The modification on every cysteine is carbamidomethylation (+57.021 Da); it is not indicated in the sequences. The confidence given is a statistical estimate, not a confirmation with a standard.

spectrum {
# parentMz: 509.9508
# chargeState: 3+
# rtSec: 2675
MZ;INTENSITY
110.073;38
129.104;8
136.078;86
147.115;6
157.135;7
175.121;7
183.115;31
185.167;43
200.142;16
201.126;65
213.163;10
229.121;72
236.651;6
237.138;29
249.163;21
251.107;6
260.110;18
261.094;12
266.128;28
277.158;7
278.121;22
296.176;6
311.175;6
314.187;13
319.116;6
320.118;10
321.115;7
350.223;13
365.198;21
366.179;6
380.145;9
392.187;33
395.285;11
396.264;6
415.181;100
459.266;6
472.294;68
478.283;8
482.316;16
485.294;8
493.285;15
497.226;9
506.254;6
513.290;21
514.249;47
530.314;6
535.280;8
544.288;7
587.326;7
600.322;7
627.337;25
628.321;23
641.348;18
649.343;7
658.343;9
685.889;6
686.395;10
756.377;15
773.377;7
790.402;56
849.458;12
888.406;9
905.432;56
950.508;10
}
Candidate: VILDHTYVDPSLR
Certainty: very strong
Not ruled out: none
Modified residues: none | Chemical formula: C69H110N18O21 | Calculated monoisotopic mass: 1526.8093 Da | Precursor error: +13.9 ppm | Protein match: N-acetyltransferase (CKN69_00025, A0A2R7ZX64) | Precursor neutral mass: 1526.831 Da | Stretches of unproven order: V1-I2, L3-D4, P10-L12
Marked peaks: 110.073 -> imm. H, 136.078 -> imm. Y, 175.121 -> y1, 185.167 -> a2, 213.163 -> b2, 236.651 -> y4(2+), 472.294 -> y4, 535.280 -> y9-H2O(2+), 544.288 -> y9(2+), 587.326 -> y5, 649.343 -> y11-H2O(2+), 658.343 -> y11(2+), 686.395 -> y6, 849.458 -> y7, 950.508 -> y8

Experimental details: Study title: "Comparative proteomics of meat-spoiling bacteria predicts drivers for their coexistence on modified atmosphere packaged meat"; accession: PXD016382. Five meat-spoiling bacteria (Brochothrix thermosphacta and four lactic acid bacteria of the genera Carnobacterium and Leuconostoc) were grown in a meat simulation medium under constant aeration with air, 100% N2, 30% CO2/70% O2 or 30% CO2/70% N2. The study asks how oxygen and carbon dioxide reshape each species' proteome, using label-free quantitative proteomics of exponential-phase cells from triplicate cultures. Experimental condition: material: bacterial cells; medium: meat simulation medium; time: exponential growth phase. enzyme=trypsin. The fragmentation method was HCD, and the measurements were made on Q Exactive HF-X.